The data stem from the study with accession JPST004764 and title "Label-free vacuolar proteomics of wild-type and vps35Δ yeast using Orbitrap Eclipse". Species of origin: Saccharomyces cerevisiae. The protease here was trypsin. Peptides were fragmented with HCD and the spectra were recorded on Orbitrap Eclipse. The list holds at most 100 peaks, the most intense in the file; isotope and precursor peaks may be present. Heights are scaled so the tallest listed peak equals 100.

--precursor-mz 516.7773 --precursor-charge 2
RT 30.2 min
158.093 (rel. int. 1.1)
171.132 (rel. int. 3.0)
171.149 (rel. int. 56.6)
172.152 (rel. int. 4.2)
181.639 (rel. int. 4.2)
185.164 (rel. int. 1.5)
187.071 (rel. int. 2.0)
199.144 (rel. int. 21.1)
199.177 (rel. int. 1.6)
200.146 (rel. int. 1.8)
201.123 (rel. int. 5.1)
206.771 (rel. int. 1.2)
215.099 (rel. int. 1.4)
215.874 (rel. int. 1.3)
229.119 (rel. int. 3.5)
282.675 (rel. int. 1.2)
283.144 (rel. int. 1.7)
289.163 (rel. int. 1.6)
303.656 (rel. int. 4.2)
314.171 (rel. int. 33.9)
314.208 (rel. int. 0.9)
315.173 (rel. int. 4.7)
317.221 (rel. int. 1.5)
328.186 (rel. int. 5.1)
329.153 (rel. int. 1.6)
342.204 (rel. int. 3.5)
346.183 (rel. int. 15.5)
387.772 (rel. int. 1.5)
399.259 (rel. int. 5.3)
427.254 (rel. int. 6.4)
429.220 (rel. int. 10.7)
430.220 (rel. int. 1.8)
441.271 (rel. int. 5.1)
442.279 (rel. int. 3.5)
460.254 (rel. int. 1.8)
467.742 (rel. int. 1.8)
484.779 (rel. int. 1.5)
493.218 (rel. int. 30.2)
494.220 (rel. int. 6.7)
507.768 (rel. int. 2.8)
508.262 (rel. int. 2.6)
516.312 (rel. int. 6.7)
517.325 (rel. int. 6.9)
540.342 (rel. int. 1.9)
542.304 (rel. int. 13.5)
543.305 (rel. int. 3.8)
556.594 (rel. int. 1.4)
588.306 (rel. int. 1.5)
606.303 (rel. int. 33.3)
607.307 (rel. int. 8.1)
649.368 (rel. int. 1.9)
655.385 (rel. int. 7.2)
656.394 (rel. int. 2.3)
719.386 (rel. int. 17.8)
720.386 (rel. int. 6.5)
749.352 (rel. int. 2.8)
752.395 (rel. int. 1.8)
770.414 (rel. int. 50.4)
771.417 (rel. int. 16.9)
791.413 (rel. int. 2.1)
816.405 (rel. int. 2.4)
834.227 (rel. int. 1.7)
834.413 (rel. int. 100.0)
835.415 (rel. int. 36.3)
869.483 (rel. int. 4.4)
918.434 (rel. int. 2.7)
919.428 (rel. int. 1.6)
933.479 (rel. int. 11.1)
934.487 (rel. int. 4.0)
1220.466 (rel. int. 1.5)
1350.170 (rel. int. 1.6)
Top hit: VVDLLM(+15.99)GGGR, 0.99
Modifications: oxidation on M6; Elemental formula: C43H77N13O14S; Calculated mass: 1031.5434 Da; Precursor mass error: -3.2 ppm; Bond coverage: 7 of 9; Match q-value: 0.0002; Protein: Repressible alkaline phosphatase (PHO8, P11491); Position in protein: 206-215; Measured neutral mass: 1031.540 Da
Assigned peaks: 289.163 y3, 346.183 y4, 493.218 y5, 606.303 y6, 303.656 y6²⁺, 719.386 y7, 834.413 y8, 933.479 y9, 199.144 b2, 314.171 b3, 427.254 b4, 540.342 b5, 158.093 y1-NH3, 329.153 y4-NH3, 429.220 y5-CH4SO, 542.304 y6-CH4SO, 655.385 y7-CH4SO, 770.414 y8-CH4SO, 816.405 y8-H2O, 869.483 y9-CH4SO, 171.149 a2, 399.259 a4, 484.779 p-CH4SO²⁺, 507.768 p-H2O²⁺, 508.262 p-NH3²⁺, 201.123 int DL-CO, 229.119 int DL, 328.186 int VDL, 342.204 int DLL, 441.271 int VDLL, 172.152 a2 iso1, 200.146 b2 iso1, 315.173 b3 iso1, 430.220 y5-CH4SO iso1, 494.220 y5 iso1, 543.305 y6-CH4SO iso1, 607.307 y6 iso1, 656.394 y7-CH4SO iso1, 720.386 y7 iso1, 771.417 y8-CH4SO iso1, 835.415 y8 iso1, 934.487 y9 iso1